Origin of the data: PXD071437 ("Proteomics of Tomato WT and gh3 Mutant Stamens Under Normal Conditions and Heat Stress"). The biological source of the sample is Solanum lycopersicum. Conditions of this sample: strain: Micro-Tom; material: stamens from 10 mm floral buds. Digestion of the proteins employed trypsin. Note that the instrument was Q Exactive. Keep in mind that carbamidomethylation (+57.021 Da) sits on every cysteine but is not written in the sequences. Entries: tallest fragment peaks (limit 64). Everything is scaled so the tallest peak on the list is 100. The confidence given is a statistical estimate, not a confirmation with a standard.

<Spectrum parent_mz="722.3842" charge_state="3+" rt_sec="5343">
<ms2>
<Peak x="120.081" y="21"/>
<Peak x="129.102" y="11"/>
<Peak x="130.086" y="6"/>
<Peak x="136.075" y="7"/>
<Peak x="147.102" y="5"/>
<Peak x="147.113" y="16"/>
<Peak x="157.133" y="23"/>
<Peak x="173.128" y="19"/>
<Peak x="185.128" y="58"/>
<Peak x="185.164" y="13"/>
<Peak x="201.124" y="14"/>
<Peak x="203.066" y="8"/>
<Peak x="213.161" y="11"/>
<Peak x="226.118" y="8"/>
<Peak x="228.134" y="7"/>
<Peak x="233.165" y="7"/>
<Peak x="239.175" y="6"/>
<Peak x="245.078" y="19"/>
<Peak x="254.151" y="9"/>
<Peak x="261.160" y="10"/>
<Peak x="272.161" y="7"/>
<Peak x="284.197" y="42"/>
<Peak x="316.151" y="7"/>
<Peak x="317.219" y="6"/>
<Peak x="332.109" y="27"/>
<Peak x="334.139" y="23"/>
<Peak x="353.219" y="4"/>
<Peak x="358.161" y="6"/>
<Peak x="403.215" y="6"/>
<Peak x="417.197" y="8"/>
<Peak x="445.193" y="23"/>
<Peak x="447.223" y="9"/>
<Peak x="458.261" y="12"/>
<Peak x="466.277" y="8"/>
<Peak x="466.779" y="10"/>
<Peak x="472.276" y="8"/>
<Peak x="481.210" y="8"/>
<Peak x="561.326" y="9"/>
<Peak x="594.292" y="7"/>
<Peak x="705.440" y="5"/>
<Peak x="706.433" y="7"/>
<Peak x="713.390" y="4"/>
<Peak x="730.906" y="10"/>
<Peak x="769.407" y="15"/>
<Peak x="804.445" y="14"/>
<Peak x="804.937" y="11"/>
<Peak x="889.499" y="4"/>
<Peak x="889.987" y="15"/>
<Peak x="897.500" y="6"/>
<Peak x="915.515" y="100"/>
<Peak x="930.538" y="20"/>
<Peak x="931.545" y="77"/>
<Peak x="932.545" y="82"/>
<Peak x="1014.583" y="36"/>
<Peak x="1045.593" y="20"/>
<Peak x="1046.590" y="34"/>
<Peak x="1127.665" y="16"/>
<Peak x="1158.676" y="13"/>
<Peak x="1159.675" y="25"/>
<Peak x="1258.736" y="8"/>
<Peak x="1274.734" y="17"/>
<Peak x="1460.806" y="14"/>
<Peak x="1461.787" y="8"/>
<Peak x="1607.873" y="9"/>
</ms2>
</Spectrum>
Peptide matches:
1. ISDEIFGEFIVPEKAETLK	0.99
Modifications: none
Elemental formula: C100H157N21O32
Share of listed intensity explained: 42%
From protein: Threonine dehydratase 2 biosynthetic, chloroplastic (TD2, P25306)
Location: 510-528
Measured neutral mass: 2164.131 Da
Specificity: one end was not made by the enzyme
Order not shown by the fragments: I1-S2, G7-E8, P12-K14, A15-L18
Fragment annotation:
* 120.08 = imm(F)
* 129.10 = y1-H2O
* 130.09 = y1-NH3
* 147.11 = y1
* 173.13 = a2
* 201.12 = b2
* 272.16 = y5-H2O^2
* 316.15 = b3
* 332.11 = internal SDE
* 334.14 = internal FGE
* 358.16 = internal DEI
* 417.20 = a4
* 445.19 = b4
* 447.22 = internal EIFG
* 458.26 = y8^2
* 472.28 = y4-H2O
* 481.21 = internal FGEF
* 561.33 = y5
* 730.91 = y13^2
* 804.45 = y14^2
* 897.50 = y8-H2O
* 915.52 = y8
* 1014.58 = y9
* 1127.67 = y10
* 1274.73 = y11
* 1460.81 = y13
* 1607.87 = y14